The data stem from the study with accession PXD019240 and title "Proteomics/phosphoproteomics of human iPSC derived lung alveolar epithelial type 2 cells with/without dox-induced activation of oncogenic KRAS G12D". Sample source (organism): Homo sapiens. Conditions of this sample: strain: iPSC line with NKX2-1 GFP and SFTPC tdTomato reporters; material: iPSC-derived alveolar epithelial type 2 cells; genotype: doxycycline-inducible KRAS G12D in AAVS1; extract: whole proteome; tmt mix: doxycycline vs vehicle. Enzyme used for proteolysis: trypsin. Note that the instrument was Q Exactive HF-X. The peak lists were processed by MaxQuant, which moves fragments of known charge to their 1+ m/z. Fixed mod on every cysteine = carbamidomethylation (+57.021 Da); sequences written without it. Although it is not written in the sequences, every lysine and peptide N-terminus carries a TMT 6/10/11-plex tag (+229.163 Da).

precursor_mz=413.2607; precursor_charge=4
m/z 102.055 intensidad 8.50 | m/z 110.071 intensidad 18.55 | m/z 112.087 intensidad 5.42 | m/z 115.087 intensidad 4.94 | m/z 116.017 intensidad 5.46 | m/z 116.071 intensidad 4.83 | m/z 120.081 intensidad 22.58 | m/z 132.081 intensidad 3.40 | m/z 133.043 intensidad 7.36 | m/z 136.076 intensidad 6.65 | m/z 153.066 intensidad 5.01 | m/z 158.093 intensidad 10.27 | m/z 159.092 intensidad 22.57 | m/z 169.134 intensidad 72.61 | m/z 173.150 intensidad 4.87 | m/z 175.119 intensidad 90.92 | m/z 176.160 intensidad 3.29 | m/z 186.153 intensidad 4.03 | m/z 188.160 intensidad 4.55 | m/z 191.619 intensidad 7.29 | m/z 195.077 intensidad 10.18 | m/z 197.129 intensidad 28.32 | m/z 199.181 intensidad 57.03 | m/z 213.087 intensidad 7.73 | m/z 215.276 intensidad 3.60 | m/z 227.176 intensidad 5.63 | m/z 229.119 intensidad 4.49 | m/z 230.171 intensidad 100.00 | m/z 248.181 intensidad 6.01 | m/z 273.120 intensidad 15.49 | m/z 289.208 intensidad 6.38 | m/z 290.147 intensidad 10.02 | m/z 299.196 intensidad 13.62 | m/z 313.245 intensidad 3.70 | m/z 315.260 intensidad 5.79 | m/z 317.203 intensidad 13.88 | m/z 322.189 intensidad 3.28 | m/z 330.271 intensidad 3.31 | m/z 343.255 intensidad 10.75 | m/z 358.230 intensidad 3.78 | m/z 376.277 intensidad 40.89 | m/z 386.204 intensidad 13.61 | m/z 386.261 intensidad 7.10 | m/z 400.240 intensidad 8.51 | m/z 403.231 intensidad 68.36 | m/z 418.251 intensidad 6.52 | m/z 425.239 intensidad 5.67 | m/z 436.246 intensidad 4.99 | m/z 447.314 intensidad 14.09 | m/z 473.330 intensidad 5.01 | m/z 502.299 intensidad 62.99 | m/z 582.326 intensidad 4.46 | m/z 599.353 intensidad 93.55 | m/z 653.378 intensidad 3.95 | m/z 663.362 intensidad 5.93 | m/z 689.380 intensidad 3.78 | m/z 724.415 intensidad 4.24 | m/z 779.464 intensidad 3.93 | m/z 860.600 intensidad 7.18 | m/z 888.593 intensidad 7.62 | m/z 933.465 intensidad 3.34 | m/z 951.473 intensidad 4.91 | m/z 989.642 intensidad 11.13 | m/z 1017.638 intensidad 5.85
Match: ISTKEWAK (fairly high)
Monoisotopic mass: 1649.0121 Da
Precursor mass error: +1.0 ppm
Share of listed intensity explained: 24%
Bonds covered: 5 of 7
Protein: SUMO-activating enzyme subunit 2 (UBA2, Q9UBT2)
Location: 238-245
Taxon: Homo sapiens
Marked peaks: 102.055 immonium E; 159.092 immonium W; 230.171 intact tag; 315.260 a1; 317.203 y3++; 343.255 b1; 376.277 y1; 447.314 y2; 860.600 a4; 888.593 b4; 989.642 a5; 1017.638 b5